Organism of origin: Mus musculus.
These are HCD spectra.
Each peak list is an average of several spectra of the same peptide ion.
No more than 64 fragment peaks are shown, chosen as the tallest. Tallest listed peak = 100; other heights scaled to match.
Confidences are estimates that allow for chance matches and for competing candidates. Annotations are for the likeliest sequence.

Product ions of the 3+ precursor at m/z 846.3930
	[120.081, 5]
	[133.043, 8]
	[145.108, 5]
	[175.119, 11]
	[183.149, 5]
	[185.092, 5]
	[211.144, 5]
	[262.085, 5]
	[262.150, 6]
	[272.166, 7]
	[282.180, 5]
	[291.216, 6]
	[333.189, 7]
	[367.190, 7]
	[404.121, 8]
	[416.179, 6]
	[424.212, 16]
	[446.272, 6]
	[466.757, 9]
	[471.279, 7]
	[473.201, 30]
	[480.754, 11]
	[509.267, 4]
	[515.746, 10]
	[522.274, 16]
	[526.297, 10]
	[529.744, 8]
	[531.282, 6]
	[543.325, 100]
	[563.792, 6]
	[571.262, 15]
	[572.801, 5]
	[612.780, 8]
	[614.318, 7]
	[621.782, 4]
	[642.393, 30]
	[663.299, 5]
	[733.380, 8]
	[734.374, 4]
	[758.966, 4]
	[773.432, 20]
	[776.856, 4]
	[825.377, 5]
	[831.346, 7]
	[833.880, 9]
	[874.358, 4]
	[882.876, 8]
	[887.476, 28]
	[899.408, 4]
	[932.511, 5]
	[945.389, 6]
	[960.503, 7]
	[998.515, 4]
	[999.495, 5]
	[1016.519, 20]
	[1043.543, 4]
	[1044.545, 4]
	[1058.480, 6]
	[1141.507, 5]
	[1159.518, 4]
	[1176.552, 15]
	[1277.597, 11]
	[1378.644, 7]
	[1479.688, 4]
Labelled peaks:
- y1 +R, 175.12
- y2 +S, 262.15
- y3 +A, 333.19
- y4 +L, 446.27
- y5 +P, 543.33
- y5++, 272.17
- y6 +V, 642.39
- y7 +M, 773.43
- y8 +N, 887.48
- y9 +E, 1016.52
- y10 +C[Carbamidomethyl], 1176.55
- y11 +T, 1277.60
- y12 +T, 1378.64
- y13 +T, 1479.69
- b5, 831.35
- b5++, 416.18
- b6 +N, 945.39
- b6++, 473.20
- b7 +L, 1058.48
- b7++, 529.74
- b8 +T, 1159.52
- b13++, 882.88
- y5-NH3, 526.30
- y9-H2O, 998.52
- y9-NH3, 999.50
- b3-H3PO4, 471.28
- b5-H3PO4, 733.38
- b5-H3PO4++, 367.19
- b6-H3PO4++, 424.21
- b7-H3PO4, 960.50
- b7-H3PO4++, 480.75
- b8-H2O, 1141.51
- b8-H3PO4++, 531.28
- b8-H2O++, 571.26
- b9-H2O++, 621.78
- b12-H3PO4++, 776.86
- b13-H3PO4++, 833.88
- b13-NH3++, 874.36
- b14-H3PO4++, 899.41
- PL-CO internal, 183.15
- PL internal, 211.14
- TC[Carbamidomethyl] internal, 262.09
- PLA internal, 282.18
- C[Carbamidomethyl]EN internal, 404.12
- Imm-F, 120.08
- Imm-C(cam), 133.04
- whole tag, 145.11
- b5-H3PO4 iso1, 734.37
Ranked matches:
#1 [iTRAQ4plex]-TRS[Phospho]FDNLTTTC[Carbamidomethyl]ENMVPLASR (prob. 75%)
#2 [iTRAQ4plex]-T[Phospho]RSFDNLTTTC[Carbamidomethyl]ENMVPLASR (prob. 25%)
The site of the modification is ambiguous.
From protein: Phosphatidylinositol-3,5-bisphosphate 3-phosphatase MTMR3 (Mtmr3, Q8K296) | Protein positions: 611-630 | Organism: Mus musculus